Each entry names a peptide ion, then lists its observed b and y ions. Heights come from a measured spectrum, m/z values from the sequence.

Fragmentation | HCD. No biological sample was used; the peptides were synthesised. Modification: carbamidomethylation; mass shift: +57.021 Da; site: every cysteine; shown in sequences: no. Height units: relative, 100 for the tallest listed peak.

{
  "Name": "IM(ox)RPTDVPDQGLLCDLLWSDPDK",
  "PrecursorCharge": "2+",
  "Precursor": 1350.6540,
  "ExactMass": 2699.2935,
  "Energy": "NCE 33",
  "msms": [[147.113,14,"y1"],[262.140,16,"y2"],[359.193,100,"y3"],[417.228,5,"b3"],[474.219,13,"y4"],[561.251,23,"y5"],[613.795,3,"b11++"],[670.337,2,"b12++"],[730.355,15,"b6"],[747.331,25,"y6"],[829.424,8,"b7"],[860.415,8,"y7"],[973.499,8,"y8"],[1041.503,8,"b9"],[1088.526,2,"y9"],[1339.667,3,"b12"],[1452.752,2,"b13"]]
}

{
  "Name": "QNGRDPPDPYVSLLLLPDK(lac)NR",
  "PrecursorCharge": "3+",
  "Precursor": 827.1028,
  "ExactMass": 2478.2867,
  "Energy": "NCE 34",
  "msms": [[175.119,22,"y1"],[243.109,2,"b2"],[289.162,4,"y2"],[351.182,6,"y5++"],[440.699,4,"b8++"],[489.225,12,"b9++"],[489.278,26,"y3"],[570.757,12,"b10++"],[571.258,23,"b5"],[604.305,4,"y4"],[620.291,7,"b11++"],[663.807,15,"b12++"],[701.358,100,"y5"],[720.349,5,"b13++"],[776.891,4,"b14++"],[814.442,46,"y6"],[880.391,30,"b8"],[927.526,44,"y7"],[938.502,3,"b17++"],[1040.610,23,"y8"],[1140.507,8,"b10"],[1153.694,4,"y9"],[1240.726,14,"y10"]]
}

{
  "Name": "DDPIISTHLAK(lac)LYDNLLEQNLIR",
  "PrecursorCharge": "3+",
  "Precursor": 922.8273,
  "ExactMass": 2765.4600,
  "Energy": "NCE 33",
  "msms": [[175.119,29,"y1"],[231.061,5,"b2"],[288.203,15,"y2"],[328.114,38,"b3"],[401.287,7,"y3"],[441.198,22,"b4"],[443.261,1,"y7++"],[515.330,15,"y4"],[554.282,9,"b5"],[632.333,13,"b11++"],[641.314,2,"b6"],[643.389,35,"y5"],[688.875,2,"b12++"],[752.412,1,"y12++"],[770.406,2,"b13++"],[772.431,76,"y6"],[879.421,8,"b8"],[884.941,2,"b15++"],[885.515,100,"y7"],[941.483,6,"b16++"],[992.505,14,"b9"],[998.599,18,"y8"],[1013.060,1,"y16++"],[1062.547,1,"b18++"],[1063.542,31,"b10"],[1107.100,1,"y18++"],[1112.642,27,"y9"],[1163.642,2,"y19++"],[1220.184,1,"y20++"],[1227.669,35,"y10"],[1263.658,36,"b11"],[1376.742,17,"b12"],[1390.733,25,"y11"],[1503.817,8,"y12"],[1539.805,3,"b13"],[1654.832,3,"b14"],[1703.933,3,"y13"],[1768.875,2,"b15"],[1774.970,3,"y14"],[1881.959,1,"b16"],[1888.054,1,"y15"]]
}

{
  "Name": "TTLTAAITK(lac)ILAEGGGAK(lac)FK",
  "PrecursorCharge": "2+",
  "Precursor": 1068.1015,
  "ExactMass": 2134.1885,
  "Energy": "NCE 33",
  "msms": [[147.113,16,"y1"],[203.103,19,"b2"],[294.181,35,"y2"],[316.187,12,"b3"],[417.234,11,"b4"],[488.271,12,"b5"],[494.297,51,"y3"],[559.309,31,"b6"],[565.334,19,"y4"],[622.356,28,"y5"],[672.393,11,"b7"],[679.377,26,"y6"],[736.399,100,"y7"],[757.427,4,"b15++"],[773.440,5,"b8"],[865.441,59,"y8"],[936.479,92,"y9"],[973.556,4,"b9"],[1049.563,77,"y10"],[1162.647,42,"y11"],[1362.763,24,"y12"],[1463.810,39,"y13"],[1576.895,13,"y14"],[1647.932,10,"y15"]]
}

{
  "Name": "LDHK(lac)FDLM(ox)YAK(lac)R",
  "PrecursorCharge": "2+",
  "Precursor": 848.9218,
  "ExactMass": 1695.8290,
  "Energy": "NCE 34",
  "msms": [[175.119,100,"y1"],[366.177,95,"b3"],[446.272,22,"y3"],[566.293,50,"b4"],[609.336,32,"y4"],[713.362,21,"b5"],[734.866,18,"y10++"],[828.389,21,"b6"],[869.455,18,"y6"],[984.482,24,"y7"],[1131.550,65,"y8"],[1331.666,27,"y9"]]
}

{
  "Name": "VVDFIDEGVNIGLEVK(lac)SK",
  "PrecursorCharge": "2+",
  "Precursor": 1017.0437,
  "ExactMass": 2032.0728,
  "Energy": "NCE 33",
  "msms": [[147.113,5,"y1"],[199.144,26,"b2"],[234.145,24,"y2"],[314.171,100,"b3"],[434.261,54,"y3"],[461.239,32,"b4"],[533.329,30,"y4"],[574.324,7,"b5"],[662.372,27,"y5"],[689.350,4,"b6"],[775.456,11,"y6"],[818.393,3,"b7"],[832.477,73,"y7"],[875.415,7,"b8"],[945.562,21,"y8"],[974.483,2,"b9"],[1059.604,54,"y9"],[1088.526,3,"b10"],[1158.673,11,"y10"],[1201.610,2,"b11"],[1215.694,45,"y11"],[1344.737,20,"y12"],[1459.764,45,"y13"],[1572.848,14,"y14"],[1719.916,3,"y15"],[1834.943,3,"y16"]]
}

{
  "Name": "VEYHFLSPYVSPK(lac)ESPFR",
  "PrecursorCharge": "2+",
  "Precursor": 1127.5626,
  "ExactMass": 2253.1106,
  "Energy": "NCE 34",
  "msms": [[175.119,7,"y1"],[229.118,8,"b2"],[392.182,2,"b3"],[419.240,8,"y3"],[506.272,17,"y4"],[529.241,39,"b4"],[635.315,3,"y5"],[676.309,36,"b5"],[733.370,1,"y12++"],[789.393,17,"b6"],[876.425,10,"b7"],[931.975,2,"y15++"],[932.484,19,"y7"],[1019.516,22,"y8"],[1118.584,9,"y9"],[1136.541,1,"b9"],[1235.609,2,"b10"],[1281.647,6,"y10"],[1378.700,100,"y11"],[1465.732,68,"y12"],[1578.816,44,"y13"],[1725.885,29,"y14"],[1862.944,2,"y15"]]
}

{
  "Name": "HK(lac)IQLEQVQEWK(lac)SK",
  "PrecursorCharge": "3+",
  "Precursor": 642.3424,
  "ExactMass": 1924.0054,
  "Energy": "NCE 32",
  "msms": [[147.113,50,"y1"],[234.145,63,"y2"],[290.166,59,"b4++"],[338.182,56,"b2"],[346.708,19,"b5++"],[411.229,10,"b6++"],[434.261,37,"y3"],[439.224,11,"y6++"],[451.266,54,"b3"],[475.259,25,"b7++"],[488.759,7,"y7++"],[579.325,100,"b4"],[620.340,70,"y4"],[692.409,79,"b5"],[749.383,69,"y5"],[821.452,90,"b6"],[894.481,3,"y13++"],[949.510,88,"b7"],[976.510,56,"y7"],[1048.579,14,"b8"],[1104.568,5,"y8"],[1305.680,4,"b10"]]
}

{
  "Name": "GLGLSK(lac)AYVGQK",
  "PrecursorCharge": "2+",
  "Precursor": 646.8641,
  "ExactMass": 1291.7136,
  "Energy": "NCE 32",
  "msms": [[147.113,32,"y1"],[171.113,68,"b2"],[228.134,65,"b3"],[275.171,10,"y2"],[332.193,38,"y3"],[341.218,12,"b4"],[428.250,7,"b5"],[431.261,24,"y4"],[433.243,13,"y7++"],[476.759,13,"y8++"],[594.325,49,"y5"],[628.366,12,"b6"],[665.362,61,"y6"],[865.478,59,"y7"],[952.510,100,"y8"],[961.535,1,"b9"],[1065.594,1,"y9"],[1122.615,42,"y10"]]
}